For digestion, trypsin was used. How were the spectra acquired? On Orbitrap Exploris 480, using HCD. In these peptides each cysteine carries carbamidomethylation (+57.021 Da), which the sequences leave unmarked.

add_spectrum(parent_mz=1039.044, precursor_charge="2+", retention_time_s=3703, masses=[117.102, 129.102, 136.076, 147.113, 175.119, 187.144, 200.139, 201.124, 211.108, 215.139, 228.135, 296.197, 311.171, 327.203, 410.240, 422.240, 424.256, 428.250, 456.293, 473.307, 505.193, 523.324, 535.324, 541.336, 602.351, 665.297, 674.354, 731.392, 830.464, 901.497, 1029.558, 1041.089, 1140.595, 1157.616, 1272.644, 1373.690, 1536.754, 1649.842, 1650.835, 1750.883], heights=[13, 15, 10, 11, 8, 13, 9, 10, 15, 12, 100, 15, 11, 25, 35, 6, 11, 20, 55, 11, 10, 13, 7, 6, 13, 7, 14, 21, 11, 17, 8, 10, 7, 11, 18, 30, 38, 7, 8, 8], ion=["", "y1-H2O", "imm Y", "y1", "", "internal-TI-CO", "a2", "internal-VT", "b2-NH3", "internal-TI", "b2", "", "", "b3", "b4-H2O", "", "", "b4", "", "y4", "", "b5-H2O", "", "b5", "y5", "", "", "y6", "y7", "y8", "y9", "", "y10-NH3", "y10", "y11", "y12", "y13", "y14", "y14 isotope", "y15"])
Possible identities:
  VQVTIYTDQQAVEENLVK: 99%
Modifications: none; Theoretical neutral mass: 2076.0739 Da; Share of listed intensity explained: 75%; Bonds covered: 14 of 17; Measured neutral mass: 2076.073 Da